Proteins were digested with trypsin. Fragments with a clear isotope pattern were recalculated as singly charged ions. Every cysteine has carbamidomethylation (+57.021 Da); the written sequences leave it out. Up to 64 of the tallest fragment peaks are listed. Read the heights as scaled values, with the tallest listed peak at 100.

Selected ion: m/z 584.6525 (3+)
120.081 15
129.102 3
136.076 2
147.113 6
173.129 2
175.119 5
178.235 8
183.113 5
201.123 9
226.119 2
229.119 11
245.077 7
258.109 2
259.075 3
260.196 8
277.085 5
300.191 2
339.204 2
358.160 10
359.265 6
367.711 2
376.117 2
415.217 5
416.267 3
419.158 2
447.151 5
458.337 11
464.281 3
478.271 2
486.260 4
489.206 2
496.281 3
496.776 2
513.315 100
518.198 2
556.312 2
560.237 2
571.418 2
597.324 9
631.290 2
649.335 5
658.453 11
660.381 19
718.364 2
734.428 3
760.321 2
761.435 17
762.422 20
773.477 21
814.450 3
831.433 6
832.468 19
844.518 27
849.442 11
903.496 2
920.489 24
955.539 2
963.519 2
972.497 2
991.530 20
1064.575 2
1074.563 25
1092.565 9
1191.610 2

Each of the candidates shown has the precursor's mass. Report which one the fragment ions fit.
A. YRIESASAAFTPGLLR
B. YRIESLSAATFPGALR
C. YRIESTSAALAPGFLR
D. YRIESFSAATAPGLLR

B

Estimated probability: 99%
Explained peaks: 513.315 = y5, 1074.563 = b10-H2O, 920.489 = b8, 991.530 = b9, 762.422 = b6, 660.381 = y6, 832.468 = y8, 761.435 = y7, 120.081 = F immonium, 849.442 = b7, 201.123 = int SL, 1092.565 = b10, 831.433 = b7-H2O, 183.113 = int SL-H2O, 175.119 = y1, 649.335 = b5, 496.281 = y5-NH3, 416.267 = y4, 814.450 = y8-H2O, 226.119 = int PGA, 173.129 = int SL-CO, 1064.575 = a10, 339.204 = int PGAL, 903.496 = y9, 136.076 = Y immonium